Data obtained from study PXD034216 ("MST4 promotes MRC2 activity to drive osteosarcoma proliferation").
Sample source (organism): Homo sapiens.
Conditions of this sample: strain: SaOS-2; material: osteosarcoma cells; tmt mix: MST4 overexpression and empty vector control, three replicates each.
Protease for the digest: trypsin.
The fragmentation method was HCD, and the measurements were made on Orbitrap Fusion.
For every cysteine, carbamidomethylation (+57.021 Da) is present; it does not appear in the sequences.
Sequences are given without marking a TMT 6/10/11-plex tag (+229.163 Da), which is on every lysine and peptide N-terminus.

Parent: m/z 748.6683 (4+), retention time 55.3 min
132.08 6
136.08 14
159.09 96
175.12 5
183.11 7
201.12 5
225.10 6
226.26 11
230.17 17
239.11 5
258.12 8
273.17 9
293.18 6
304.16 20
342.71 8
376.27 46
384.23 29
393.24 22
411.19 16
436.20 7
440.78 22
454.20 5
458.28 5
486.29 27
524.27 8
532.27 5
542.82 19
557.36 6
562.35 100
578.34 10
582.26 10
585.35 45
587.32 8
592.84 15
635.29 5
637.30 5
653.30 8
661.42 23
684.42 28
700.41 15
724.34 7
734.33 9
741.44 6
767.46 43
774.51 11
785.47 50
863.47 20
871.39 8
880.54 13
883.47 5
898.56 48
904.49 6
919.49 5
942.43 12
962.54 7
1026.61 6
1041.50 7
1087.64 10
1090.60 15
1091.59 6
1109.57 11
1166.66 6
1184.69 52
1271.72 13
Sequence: AGQVVTIWAAGAGATHSPPTDLVWK (prob. 99%)
Mods: only the fixed ones
Elemental formula: C132[13C]8H217N33[15N]2O37
Theoretical neutral mass: 2990.6384 Da
Explained intensity: 67%
Bonds covered: 13 of 24
Protein: Prelamin-A/C (LMNA, P02545)
Residues: 491-515
Protein's organism: Homo sapiens
Order not shown by the fragments: A1-Q3, W8-A10, G11-H16, P19-D21
Peak annotations: y2 = 562.35, W immonium = 159.09, y8 = 1184.69, b6 = 785.47, b7 = 898.56, y1 = 376.27, b4 = 585.35, b6-H2O = 767.46, b5 = 684.42, b3 = 486.29, y3 = 661.42, cleaved tag = 230.17, internal PPTD = 411.19, y8^2+ = 592.84, b7-H2O = 880.54, y9 = 1271.72, y4 = 774.51, b21^2+ = 1109.57, y7 = 1087.64, y2-NH3^2+ = 273.17, internal PPTDL = 524.27, internal WA = 258.12, internal VT-H2O = 183.11, b17^2+ = 904.49, internal HS = 225.10, a4 = 557.36, internal TH = 239.11, y15^2+ = 883.47, internal VT = 201.12